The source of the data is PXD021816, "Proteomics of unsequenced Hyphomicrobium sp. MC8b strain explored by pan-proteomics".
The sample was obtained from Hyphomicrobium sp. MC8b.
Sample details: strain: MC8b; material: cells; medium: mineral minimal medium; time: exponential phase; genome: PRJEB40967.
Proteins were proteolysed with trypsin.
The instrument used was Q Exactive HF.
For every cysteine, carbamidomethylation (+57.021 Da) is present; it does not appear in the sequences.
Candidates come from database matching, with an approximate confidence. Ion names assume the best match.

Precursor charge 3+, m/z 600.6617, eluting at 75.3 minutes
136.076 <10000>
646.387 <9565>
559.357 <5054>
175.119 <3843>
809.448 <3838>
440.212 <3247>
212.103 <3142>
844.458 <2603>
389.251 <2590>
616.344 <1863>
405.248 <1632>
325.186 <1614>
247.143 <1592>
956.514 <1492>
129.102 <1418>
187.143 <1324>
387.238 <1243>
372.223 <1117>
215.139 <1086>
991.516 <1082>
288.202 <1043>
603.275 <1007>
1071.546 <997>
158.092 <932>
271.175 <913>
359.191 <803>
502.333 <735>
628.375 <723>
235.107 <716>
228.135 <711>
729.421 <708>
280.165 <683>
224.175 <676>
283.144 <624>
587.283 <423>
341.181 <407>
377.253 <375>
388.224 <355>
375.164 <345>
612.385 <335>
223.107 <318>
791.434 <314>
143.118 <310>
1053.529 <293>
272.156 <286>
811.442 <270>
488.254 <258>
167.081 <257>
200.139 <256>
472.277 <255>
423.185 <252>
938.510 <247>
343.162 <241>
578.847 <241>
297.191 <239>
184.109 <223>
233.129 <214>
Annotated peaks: y1 +R at 175.119; y2 +L at 288.202; y3 +T at 389.251; y4 +I at 502.333; y5 +G at 559.357; y6 +S at 646.387; y7 +Y at 809.448; y8 +F at 956.514; y9 +D at 1071.546; b3 +KLY at 405.248; b5 +PN at 616.344; b6 +I at 729.421; b7 +D at 844.458; b8 +F at 991.516; y1-NH3 at 158.092; y2-NH3 at 271.175; y3-NH3 at 372.223; y6-H2O at 628.375; y7-H2O at 791.434; y8-H2O at 938.510; y9-H2O at 1053.529; b2-H2O at 224.175; b3-H2O at 387.238; b3-NH3 at 388.224; a3 at 377.253; internal PN-CO at 184.109; internal IT-CO at 187.143; internal NI-CO at 200.139; internal PN at 212.103; internal IT at 215.139; internal NI at 228.135; internal PNI at 325.186; internal NID at 343.162; internal SGIT at 359.191; internal YPN at 375.164; internal PNID at 440.212; internal PNIDF at 587.283; Imm-Y at 136.076
Putative peptide: KLYPNIDFYSGITLR
Confidence: 99%
Also possible: none close
Modified residues: none | Monoisotopic mass: 1798.9618 Da | Intensity explained: 87% | Backbone bonds with an ion: 11 of 14 | Measured neutral mass: 1798.963 Da | Residues whose order the peaks leave open: K1-Y3, P4-N5